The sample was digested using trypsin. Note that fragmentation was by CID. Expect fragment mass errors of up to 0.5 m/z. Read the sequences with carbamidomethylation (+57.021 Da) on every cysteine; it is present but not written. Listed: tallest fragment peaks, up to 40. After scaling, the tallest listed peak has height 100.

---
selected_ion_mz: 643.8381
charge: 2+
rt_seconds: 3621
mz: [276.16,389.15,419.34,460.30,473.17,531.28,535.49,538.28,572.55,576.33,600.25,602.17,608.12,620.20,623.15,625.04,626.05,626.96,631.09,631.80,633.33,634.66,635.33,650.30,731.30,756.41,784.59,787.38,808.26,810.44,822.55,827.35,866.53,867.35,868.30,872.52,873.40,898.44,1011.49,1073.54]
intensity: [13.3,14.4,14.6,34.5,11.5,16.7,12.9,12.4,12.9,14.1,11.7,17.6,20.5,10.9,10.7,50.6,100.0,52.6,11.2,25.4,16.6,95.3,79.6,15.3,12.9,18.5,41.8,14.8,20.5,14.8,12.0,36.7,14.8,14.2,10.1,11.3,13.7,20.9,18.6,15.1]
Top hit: [+42.0106]-AAAAASAEAAAITR
Reliability: 0.75
Not ruled out: RSSDAPAAAAIEK (0.15)
More than one peptide fits the precursor and some of the fragments.
Interpreted peaks, assuming the first:
ion	m/z
y2	276.16
y3	389.15
y4	460.30
y5	531.28
b7-H2O	538.28
p-H2O 2+	634.66
y7	731.30
b9	756.41
b10	827.35
b11	898.44
b12	1011.49